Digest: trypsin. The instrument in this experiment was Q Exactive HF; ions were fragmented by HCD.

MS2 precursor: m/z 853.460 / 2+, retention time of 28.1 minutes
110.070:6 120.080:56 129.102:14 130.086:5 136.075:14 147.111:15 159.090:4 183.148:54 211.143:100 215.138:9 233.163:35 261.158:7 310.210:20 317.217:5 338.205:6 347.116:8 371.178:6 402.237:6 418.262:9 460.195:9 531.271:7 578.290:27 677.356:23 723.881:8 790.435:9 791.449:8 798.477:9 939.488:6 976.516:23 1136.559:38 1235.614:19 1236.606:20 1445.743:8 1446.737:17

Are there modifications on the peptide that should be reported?
Yes, the peptide has carbamidomethylation on C6 and carbamidomethylation on C10.

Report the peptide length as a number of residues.
It contains 14 residues.

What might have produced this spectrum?
FIPLVC[Carbamidomethyl]WIVC[Carbamidomethyl]TGLK
Confidence: confident

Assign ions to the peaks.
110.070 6 none
120.080 56 immonium F
129.102 14 y1-H2O
130.086 5 y1-NH3
136.075 14 none
147.111 15 y1
159.090 4 immonium W
183.148 54 internal IP-CO
211.143 100 internal IP
215.138 9 none
233.163 35 a2
261.158 7 b2
310.210 20 internal PLV
317.217 5 y3
338.205 6 none
347.116 8 internal C[Carbamidomethyl]W
371.178 6 none
402.237 6 none
418.262 9 y4
460.195 9 internal C[Carbamidomethyl]WI
531.271 7 none
578.290 27 y5
677.356 23 y6
723.881 8 none
790.435 9 y7
791.449 8 none
798.477 9 none
939.488 6 none
976.516 23 y8
1136.559 38 y9
1235.614 19 y10
1236.606 20 none
1445.743 8 y12
1446.737 17 b12

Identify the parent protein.
NACHT, LRR and PYD domains-containing protein 3 (Nlrp3, Q8R4B8), residues 406 to 419.

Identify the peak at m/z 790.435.
The signal at m/z 790.435 corresponds to y7, namely the last 7 residues (IVCTGLK), charge 1+.

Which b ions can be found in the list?
b2 and b12.

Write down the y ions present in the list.
y1, y3, y4, y5, y6, y7, y8, y9, y10 and y12.